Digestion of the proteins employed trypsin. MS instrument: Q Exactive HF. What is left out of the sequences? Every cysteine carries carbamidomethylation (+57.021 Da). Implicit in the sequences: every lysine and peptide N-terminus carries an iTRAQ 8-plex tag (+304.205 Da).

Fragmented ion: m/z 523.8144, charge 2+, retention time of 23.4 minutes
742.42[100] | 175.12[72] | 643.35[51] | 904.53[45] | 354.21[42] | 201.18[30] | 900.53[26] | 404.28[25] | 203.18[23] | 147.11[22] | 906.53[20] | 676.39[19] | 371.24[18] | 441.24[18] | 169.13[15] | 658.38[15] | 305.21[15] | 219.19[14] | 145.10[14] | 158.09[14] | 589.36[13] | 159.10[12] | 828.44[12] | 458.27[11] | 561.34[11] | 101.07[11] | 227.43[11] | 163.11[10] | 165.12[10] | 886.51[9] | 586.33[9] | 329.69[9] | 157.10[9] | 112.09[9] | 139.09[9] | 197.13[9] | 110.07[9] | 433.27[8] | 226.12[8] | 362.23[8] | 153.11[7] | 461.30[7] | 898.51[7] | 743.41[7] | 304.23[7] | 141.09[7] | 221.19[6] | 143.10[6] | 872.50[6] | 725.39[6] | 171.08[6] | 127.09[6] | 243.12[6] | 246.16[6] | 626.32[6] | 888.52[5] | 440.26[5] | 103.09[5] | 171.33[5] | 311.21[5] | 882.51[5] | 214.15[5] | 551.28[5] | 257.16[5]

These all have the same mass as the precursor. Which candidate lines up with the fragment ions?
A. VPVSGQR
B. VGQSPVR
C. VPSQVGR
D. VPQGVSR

B, peptide VGQSPVR. Ion types: b and y; matched: 4 for A, 10 for B, 4 for C and 4 for D.

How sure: 98%
Peaks accounted for:
  175.12 y1 +R
  371.24 y3 +PV
  458.27 y4 +S
  586.33 y5 +Q
  643.35 y6 +G
  404.28 b1 +V
  461.30 b2 +G
  589.36 b3 +Q
  676.39 b4 +S
  872.50 b6 +PV
  158.09 y1-NH3
  257.16 y2-NH3
  354.21 y3-NH3
  440.26 y4-H2O
  441.24 y4-NH3
  626.32 y6-NH3
  658.38 b4-H2O
  101.07 immonium Q
  112.09 immonium R-NH3
  305.21 whole tag